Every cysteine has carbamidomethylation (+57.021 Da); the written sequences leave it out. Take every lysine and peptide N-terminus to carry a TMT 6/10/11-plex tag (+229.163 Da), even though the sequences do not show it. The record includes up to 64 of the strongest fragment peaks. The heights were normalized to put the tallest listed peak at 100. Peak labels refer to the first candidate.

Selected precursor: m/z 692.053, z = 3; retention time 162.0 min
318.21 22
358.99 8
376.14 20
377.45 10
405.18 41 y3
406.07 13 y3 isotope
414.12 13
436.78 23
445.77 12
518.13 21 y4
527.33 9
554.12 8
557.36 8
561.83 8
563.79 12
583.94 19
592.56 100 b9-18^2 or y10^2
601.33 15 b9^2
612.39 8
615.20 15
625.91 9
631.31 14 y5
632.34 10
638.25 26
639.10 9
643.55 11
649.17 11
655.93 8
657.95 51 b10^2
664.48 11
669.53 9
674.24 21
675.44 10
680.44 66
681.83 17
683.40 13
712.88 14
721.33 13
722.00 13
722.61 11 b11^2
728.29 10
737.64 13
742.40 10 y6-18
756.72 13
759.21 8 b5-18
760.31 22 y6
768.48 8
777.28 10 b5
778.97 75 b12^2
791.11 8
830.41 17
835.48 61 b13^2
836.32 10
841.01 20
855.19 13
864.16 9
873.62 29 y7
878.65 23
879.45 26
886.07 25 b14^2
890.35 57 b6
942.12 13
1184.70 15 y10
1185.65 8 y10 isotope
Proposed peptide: AQTCSLPTLIELLTER
Reliability: probable
Formula: C87[13C]4H157N22[15N]O29S
Explained intensity: 47%
Bond coverage: 8 of 15
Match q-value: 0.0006
Species: Paratrimastix pyriformis
Measured neutral mass: 2073.137 Da

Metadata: Organism of origin: Paratrimastix pyriformis. Sample conditions: material: cells; tmt channels: differential centrifugation subcellular fractions (LOPIT). Peptides were generated by digestion with trypsin. How were the spectra acquired? On Orbitrap Fusion, using CID. The fragment scans are low resolution (about ±0.5 m/z).